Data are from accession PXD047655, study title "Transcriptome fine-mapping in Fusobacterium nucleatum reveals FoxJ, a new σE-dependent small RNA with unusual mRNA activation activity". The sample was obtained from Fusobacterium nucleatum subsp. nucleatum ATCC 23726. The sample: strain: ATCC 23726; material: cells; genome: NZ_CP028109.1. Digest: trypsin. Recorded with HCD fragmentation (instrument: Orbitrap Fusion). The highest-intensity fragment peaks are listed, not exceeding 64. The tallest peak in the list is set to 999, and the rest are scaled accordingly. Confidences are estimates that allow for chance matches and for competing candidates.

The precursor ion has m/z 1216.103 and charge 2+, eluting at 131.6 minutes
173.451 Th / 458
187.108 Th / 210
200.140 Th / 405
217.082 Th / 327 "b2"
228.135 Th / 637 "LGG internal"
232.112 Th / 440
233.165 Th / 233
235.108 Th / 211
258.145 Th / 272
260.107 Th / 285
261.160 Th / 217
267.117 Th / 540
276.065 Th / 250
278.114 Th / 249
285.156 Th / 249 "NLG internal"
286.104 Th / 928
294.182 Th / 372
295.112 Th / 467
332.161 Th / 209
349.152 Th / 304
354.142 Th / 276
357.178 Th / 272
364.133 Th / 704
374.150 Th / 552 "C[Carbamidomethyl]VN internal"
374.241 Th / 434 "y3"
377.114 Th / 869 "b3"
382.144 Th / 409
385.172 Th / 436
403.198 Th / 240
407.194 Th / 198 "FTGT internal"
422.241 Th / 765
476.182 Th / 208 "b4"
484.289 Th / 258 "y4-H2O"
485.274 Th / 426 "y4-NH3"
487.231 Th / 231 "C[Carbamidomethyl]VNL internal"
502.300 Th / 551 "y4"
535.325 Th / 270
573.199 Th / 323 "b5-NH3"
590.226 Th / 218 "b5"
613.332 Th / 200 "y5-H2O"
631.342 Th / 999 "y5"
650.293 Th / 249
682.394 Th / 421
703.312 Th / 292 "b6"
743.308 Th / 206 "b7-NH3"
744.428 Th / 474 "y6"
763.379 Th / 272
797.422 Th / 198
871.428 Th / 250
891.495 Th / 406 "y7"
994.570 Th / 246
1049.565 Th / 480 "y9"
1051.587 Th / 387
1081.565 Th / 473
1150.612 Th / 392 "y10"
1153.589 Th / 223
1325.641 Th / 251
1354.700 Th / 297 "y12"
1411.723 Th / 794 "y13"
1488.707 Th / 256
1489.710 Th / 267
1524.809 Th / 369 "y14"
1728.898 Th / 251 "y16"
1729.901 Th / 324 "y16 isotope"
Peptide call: TDC[Carbamidomethyl]VNLGFLGGFTGTFIEQNLK
Confidence: high, 99%
Molecular formula: C109H167N27O34S
Matched intensity: 46%
Cleavages seen: 15 of 21
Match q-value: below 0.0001
Protein: 1-phosphofructokinase (pfkB, D5RB97)
Residues: 56-77
Species: Fusobacterium nucleatum
Precursor neutral mass: 2430.191 Da
Likely interfering peptide: MYSVAYNIYGDVEQDFIGAFK (2+, m/z 1215.57): 294.182 [y2]; 295.112 [b2]; 382.144 [b3]; 422.241 [y4]; 535.325 [y5]; 682.394 [y6]; 797.422 [y7]; 1153.589 [y10]; 1325.641 [y12]; 1488.707 [y13]